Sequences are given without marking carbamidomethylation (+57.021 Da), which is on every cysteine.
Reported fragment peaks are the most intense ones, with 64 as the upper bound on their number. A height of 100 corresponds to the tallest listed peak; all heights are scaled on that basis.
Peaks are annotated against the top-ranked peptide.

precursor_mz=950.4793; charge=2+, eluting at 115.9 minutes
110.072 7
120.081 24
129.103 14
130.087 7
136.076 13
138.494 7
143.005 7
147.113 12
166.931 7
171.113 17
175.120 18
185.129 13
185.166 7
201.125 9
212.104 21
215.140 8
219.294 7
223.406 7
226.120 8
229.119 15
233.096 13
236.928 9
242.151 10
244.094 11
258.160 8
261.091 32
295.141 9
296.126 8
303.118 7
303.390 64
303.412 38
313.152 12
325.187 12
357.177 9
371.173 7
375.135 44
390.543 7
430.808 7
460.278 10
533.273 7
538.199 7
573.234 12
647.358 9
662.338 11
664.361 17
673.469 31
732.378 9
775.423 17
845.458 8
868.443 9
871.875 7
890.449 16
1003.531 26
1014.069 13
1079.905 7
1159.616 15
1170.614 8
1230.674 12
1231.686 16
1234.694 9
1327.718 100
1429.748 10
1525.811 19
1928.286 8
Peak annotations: 147.113 y1 | 460.278 y4 | 662.338 y6 | 775.423 y7 | 890.449 y8 | 1003.531 y9 | 1159.616 y11 | 1230.674 y12 | 1327.718 y13 | 664.361 y13(2+) | 1525.811 y15 | 261.091 b2 | 375.135 b3 | 573.234 b5 | 129.103 y1-18 | 130.087 y1-17 | 233.096 a2 | 226.120 internal-PAG | 295.141 internal-NPT-18 | 313.152 internal-NPT | 325.187 internal-PAGV | 1231.686 y12 13C
Call: MENPTPAGVIDISDDVVK
Est. probability: 0.99
Modified residues: none
Intensity explained: 46%
Cleavages seen: 11 of 17
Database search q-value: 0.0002
Source protein: D.melanogaster coding region cloned by GAL4 enhancer trap line (Chchd3, Q24269)
Neutral mass: 1898.944 Da
Cleavage: one end was not made by the enzyme
Residues the ladder does not order: M1-E2, P4-T5, G8-V9, S13-D14, D15-V17

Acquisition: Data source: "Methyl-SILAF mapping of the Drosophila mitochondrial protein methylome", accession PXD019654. Sample species: Drosophila melanogaster. Proteolytic enzyme: trypsin. Method used for fragmentation: HCD.